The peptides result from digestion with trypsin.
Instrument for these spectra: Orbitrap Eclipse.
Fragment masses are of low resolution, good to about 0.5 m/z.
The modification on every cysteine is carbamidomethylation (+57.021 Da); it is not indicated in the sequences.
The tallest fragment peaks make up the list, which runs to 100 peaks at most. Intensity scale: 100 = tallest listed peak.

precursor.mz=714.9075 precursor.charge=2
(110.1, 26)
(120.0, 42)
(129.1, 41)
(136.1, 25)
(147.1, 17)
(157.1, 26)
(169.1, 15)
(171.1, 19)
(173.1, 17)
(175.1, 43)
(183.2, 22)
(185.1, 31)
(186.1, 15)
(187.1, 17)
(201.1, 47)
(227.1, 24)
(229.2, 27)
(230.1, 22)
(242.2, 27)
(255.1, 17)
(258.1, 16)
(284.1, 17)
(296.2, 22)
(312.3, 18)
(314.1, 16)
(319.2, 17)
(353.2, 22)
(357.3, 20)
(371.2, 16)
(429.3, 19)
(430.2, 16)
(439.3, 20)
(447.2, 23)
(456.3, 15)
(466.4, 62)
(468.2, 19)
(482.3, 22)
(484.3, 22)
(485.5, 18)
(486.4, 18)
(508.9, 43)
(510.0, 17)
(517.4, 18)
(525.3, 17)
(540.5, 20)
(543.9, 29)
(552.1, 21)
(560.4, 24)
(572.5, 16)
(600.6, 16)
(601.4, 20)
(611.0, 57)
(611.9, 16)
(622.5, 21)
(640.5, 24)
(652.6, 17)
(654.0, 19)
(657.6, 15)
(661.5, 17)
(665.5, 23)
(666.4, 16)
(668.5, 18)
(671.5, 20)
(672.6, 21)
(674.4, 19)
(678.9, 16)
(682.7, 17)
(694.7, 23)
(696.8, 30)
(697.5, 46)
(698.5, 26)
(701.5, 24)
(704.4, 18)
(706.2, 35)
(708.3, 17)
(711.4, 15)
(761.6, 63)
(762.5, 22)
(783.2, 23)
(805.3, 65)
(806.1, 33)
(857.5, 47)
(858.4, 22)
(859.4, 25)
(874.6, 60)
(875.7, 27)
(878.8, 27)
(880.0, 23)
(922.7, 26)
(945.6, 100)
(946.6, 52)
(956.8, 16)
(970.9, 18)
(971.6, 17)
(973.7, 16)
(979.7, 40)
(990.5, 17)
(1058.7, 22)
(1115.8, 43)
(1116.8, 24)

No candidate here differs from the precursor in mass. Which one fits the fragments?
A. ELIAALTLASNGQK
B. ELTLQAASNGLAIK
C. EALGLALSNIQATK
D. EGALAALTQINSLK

Answer: C, EALGLALSNIQATK.

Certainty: 99%
Peak labels:
147.1	y(1)
183.2	b(2)-H2O
201.1	b(2)
296.2	b(3)-H2O
319.2	y(3)
353.2	b(4)-H2O
371.2	b(4)
466.4	b(5)-H2O
484.3	b(5)
560.4	y(5)
668.5	b(7)
674.4	y(6)
706.2	p-H2O^2+
761.6	y(7)
762.5	y(7) isotope
874.6	y(8)
875.7	y(8) isotope
945.6	y(9)
946.6	y(9) isotope
1058.7	y(10)
1115.8	y(11)
1116.8	y(11) isotope